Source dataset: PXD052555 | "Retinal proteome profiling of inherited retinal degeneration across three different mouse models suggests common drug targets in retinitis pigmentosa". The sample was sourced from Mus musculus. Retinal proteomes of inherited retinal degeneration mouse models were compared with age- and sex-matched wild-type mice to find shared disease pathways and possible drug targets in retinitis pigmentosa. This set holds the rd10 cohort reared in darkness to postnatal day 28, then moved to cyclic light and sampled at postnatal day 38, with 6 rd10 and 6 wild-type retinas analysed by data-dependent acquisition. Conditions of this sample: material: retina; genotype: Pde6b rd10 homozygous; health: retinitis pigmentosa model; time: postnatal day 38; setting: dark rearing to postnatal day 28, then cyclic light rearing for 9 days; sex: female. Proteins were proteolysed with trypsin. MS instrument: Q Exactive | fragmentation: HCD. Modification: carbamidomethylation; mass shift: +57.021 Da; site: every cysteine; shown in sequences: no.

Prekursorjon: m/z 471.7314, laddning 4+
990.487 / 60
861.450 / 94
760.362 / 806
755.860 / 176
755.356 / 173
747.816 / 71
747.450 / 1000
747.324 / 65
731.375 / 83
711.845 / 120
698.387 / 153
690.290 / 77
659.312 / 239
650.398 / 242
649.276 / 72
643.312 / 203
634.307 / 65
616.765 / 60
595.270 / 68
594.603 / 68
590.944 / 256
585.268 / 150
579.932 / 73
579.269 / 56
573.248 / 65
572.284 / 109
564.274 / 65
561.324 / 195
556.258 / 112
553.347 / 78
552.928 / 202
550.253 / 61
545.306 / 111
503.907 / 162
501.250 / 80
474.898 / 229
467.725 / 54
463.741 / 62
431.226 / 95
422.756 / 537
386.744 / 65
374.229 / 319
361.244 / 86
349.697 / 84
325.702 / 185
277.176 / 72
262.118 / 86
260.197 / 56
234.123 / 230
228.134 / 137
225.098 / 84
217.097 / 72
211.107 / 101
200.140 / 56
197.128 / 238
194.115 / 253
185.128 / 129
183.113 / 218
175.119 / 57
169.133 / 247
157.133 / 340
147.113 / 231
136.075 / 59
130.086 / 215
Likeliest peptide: LNFSHGTHEYHAETIK
Chance of being right: 99%
Competing matches: none
Modifications: none | Formula: C84H122N24O26 | Calculated monoisotopic mass: 1882.8962 Da | Mass error: +0.2 ppm | Matched intensity: 33% | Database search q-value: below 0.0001 | Protein match: Pyruvate kinase PKM (Pkm, P52480) | Position in protein: 74-89 | Organism: Mus musculus | Order not fixed by the main ion series: G6-T7, A12-E13
Identified fragments: 130.09 -> y1-NH3, 136.08 -> Y immonium, 147.11 -> y1, 200.14 -> a2, 211.11 -> b2-NH3, 228.13 -> b2, 260.20 -> y2, 349.70 -> y6++, 361.24 -> y3, 431.23 -> y7++, 474.90 -> y12+++, 503.91 -> y13+++, 552.93 -> y14+++, 561.32 -> y5, 564.27 -> y9++, 579.93 -> b15+++, 590.94 -> y15+++, 634.31 -> y11-H2O++, 643.31 -> y11++, 698.39 -> y6, 711.85 -> y12++, 755.36 -> y13++, 755.86 -> y13++ M+1, 861.45 -> y7, 990.49 -> y8